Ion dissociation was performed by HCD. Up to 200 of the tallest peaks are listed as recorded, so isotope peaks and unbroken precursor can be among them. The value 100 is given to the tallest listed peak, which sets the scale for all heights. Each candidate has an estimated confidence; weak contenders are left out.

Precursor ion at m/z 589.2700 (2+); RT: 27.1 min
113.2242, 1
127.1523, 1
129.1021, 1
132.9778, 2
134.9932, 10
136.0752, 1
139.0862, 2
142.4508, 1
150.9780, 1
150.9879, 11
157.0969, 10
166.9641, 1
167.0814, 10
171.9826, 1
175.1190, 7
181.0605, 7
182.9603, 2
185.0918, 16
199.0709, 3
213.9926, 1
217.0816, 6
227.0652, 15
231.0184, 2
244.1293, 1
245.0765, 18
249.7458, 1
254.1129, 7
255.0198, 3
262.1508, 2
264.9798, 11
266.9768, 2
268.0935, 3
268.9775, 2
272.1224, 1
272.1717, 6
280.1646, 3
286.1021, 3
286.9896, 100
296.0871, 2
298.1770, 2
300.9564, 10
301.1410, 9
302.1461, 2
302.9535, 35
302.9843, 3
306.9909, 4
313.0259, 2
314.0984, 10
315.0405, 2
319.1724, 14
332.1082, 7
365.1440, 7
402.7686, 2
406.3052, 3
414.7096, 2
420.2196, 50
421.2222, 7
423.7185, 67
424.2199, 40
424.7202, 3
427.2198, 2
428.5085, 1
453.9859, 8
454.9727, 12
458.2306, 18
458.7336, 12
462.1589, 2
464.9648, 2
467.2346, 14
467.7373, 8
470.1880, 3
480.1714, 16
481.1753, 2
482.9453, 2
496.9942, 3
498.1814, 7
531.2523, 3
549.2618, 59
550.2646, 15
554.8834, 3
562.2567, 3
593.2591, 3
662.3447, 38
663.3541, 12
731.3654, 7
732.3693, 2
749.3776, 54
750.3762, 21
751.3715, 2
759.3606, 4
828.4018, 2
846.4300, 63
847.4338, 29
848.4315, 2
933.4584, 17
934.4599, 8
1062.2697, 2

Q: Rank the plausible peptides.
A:
  EDSPSLETGSR, 99%

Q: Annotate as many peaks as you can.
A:
- 175.12: y(1)
- 262.15: y(2)
- 319.17: y(3)
- 420.22: y(4)
- 549.26: y(5)
- 662.34: y(6)
- 749.38: y(7)
- 846.43: y(8)
- 423.72: y(8)^2
- 933.46: y(9)
- 467.23: y(9)^2
- 245.08: b(2)
- 332.11: b(3)
- 531.25: y(5)-18
- 731.37: y(7)-18
- 414.71: y(8)-18^2
- 458.23: y(9)-18^2
- 227.07: b(2)-18
- 314.10: b(3)-18
- 498.18: b(5)-18
- 217.08: a(2)
- 157.10: internal-SP-28
- 167.08: internal-SP-18
- 185.09: internal-SP
- 254.11: internal-SPS-18
- 272.12: internal-SPS
- 280.16: internal-PSL-18
- 298.18: internal-PSL
- 427.22: internal-PSLE
- 421.22: y(4) 13C
- 424.22: y(8)^2 13C
- 424.72: y(8)^2 13C2
- 458.73: y(9)-18^2 13C
- 467.74: y(9)^2 13C
- 550.26: y(5) 13C
- 663.35: y(6) 13C
- 732.37: y(7)-18 13C
- 750.38: y(7) 13C
- 847.43: y(8) 13C
- 848.43: y(8) 13C2
- 934.46: y(9) 13C

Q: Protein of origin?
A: Golgi reassembly-stacking protein 1 (GORASP1, Q9BQQ3), residues 239 to 249.

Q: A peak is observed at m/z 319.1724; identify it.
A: That peak, m/z 319.1724, is y(3): the last 3 residues (GSR), charge 1+.

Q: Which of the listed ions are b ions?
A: b2 and b3.

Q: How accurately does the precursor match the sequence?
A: Calculated m/z: 589.2702; error: -0.4 ppm.